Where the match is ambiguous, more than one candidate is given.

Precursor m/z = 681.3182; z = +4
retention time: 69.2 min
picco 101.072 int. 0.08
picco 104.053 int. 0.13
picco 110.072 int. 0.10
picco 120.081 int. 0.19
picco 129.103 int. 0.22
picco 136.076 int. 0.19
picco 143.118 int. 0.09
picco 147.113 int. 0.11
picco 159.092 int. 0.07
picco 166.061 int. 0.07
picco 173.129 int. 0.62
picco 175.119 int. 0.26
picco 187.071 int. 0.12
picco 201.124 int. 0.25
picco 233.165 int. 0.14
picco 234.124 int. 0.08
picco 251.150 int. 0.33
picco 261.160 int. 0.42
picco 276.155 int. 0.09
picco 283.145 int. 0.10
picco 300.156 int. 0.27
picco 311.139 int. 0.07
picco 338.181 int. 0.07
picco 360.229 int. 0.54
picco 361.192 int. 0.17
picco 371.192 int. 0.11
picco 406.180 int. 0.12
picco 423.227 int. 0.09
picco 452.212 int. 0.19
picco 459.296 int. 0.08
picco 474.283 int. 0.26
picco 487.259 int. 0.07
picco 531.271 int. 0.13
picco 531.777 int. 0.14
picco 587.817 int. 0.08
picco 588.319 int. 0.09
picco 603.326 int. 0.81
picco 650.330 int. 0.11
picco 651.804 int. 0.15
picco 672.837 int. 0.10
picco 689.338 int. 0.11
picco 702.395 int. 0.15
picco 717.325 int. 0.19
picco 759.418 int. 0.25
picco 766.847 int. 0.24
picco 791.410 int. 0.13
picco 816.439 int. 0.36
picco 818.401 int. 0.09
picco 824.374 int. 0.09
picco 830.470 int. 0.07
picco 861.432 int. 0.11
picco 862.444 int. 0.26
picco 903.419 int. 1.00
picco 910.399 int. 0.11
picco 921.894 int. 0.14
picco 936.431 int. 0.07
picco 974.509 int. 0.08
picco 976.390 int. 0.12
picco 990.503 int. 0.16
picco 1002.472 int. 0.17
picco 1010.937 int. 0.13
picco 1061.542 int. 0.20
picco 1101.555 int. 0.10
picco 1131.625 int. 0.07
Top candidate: LHSSPQMAAQHNMVDDGSGGVEIWR - 99%
Modified residues: none; Calculated monoisotopic mass: 2721.2388 Da; Protein: Scinderin (Scin, Q60604); Residues: 378-402; Organism: Mus musculus; Neutral mass: 2721.244 Da; Order taken from the database: L1-H2, S4-Q6, M7-N12, V14-D15, D16-G17, I23-W24
Ions assigned:
immonium Q: 101.072
immonium M: 104.053
immonium H: 110.072
immonium W: 159.092
y1: 175.119
b2: 251.150
b3: 338.181
y3: 474.283
y4: 603.326
b6: 650.330
b12^2: 651.804
y5: 702.395
b13^2: 717.325
y6: 759.418
y7: 816.439
b15^2: 824.374
b17^2: 910.399
b20^2: 1010.937
Likely also present: DAIAQAEMDLKR (2+, m/z 680.85): b2 187.071, b3 300.156, b4 371.192, y6 791.410, y7 862.444, y8 990.503, y9 1061.542

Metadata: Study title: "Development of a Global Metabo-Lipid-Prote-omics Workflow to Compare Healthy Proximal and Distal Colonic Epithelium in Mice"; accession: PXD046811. Organism(s): Mus musculus. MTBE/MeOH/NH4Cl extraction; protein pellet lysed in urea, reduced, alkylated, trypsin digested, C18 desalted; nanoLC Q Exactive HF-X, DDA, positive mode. Sample details: genotype: wild type; health: healthy. Digestion of the proteins employed trypsin. Spectra from Q Exactive HF-X, fragmentation method HCD.